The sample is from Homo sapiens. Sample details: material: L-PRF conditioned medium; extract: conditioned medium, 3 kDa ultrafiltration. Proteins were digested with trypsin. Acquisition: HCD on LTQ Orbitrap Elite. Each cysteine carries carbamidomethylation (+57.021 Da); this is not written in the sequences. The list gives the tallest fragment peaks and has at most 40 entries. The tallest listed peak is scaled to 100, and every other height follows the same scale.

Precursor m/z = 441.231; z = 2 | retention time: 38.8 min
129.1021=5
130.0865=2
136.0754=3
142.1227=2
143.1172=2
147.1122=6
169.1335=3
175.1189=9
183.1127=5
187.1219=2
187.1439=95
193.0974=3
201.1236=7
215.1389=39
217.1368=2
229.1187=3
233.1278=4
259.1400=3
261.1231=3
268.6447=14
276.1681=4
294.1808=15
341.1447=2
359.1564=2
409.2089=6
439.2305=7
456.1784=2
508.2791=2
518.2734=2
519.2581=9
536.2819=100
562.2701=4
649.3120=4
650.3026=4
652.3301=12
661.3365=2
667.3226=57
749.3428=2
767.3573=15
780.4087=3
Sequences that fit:
1. TLMPYTR (confidence 99%)
Modifications: none
Elemental formula: C39H64N10O11S
Calculated mass: 880.4477 Da
Bond coverage: 6 of 6
Protein: Platelet glycoprotein Ib alpha chain (GP1BA, P07359)
Species: Homo sapiens
Observed mass: 880.447 Da
Specificity: one end was not made by the enzyme
Labelled peaks: imm. Y 136.0754; y1 175.1189; a2 187.1439; b2 215.1389; internal PY-CO 233.1278; y2-NH3 259.1400; internal PY 261.1231; y4²⁺ 268.6447; y2 276.1681; y3 439.2305; y4-H2O 518.2734; y4-NH3 519.2581; y4 536.2819; y5-H2O 649.3120; y5-NH3 650.3026; y5 667.3226; y6 780.4087